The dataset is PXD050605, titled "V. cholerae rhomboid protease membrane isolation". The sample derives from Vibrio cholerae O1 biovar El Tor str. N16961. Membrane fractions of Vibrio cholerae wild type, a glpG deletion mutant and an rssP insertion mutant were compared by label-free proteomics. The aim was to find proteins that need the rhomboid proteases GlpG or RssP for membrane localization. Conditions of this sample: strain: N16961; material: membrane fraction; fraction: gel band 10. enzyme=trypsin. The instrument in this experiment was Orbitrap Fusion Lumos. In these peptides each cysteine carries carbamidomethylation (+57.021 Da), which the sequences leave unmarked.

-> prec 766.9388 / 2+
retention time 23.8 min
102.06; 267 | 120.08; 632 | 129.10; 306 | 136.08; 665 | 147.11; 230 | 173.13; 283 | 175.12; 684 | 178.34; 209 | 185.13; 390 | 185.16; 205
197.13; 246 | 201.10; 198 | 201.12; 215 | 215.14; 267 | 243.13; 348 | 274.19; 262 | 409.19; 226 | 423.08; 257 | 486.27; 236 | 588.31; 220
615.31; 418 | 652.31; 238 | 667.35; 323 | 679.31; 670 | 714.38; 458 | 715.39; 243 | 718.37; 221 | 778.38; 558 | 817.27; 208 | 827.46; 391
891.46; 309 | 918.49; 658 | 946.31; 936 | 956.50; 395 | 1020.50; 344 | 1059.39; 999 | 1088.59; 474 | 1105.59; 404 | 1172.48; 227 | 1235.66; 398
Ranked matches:
  LAIFGITVDSAANLK: fairly confident, 90%
PTMs: none; Calculated monoisotopic mass: 1531.8610 Da; Matched intensity: 22%; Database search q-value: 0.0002; Source protein: Acetate kinase 1 (ackA1, Q9KT07); Location: 345-359; Observed mass: 1531.863 Da; Order taken from the database: L1-A2, F4-I6, T7-V8, D9-A11, A12-L14
Peak labels: 120.08 [immonium F] | 129.10 [y1-H2O] | 147.11 [y1] | 185.13 [b2] | 718.37 [y7] | 918.49 [y9] | 1088.59 [b11] | 1235.66 [y12]